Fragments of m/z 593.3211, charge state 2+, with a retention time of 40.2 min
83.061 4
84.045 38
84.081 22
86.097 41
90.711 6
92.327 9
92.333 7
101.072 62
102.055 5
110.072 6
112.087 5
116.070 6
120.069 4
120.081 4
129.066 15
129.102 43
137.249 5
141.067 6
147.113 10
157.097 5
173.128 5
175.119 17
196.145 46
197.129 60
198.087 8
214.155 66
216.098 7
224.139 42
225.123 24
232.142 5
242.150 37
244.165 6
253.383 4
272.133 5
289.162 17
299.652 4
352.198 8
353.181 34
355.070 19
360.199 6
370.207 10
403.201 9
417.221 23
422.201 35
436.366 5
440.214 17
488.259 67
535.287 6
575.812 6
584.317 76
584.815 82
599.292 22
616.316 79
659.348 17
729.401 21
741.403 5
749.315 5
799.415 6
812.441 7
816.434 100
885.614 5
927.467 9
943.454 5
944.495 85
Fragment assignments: y1 175.119 | y2 289.162 | y3 417.221 | y4 488.259 | y5 616.316 | y6 729.401 | y7 816.434 | y8 944.495 | b2 242.150 | b3 370.207 | y2-NH3 272.133 | y5-NH3 599.292 | y8-NH3 927.467 | b2-H2O 224.139 | b2-NH3 225.123 | b3-H2O 352.198 | b3-NH3 353.181 | b4-NH3 440.214 | a1 101.072 | a2 214.155 | p-H2O 2+ 584.317 | internal QS-H2O 198.087 | internal QS 216.098 | immonium Q-NH3 84.045 | immonium L/I 86.097 | immonium R-NH3 112.087 | p-H2O 2+ isotope 584.815
Candidate: QLQSLQAQNR
Match confidence: 0.99
Intensity explained: 70%
Backbone bonds with an ion: 8 of 9
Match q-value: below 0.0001
Source protein: C-type lectin domain family 1 member A (Clec1a, Q8BWY2)
Location: 98-107
Organism: Mus musculus

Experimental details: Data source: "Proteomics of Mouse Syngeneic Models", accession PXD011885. Organism: Mus musculus. Sample conditions: strain: LLCsr; tumor type: lung cancer; extract: membrane-enriched fraction. Proteolytic enzyme: trypsin. The spectra come from Q Exactive, and fragmentation was by HCD.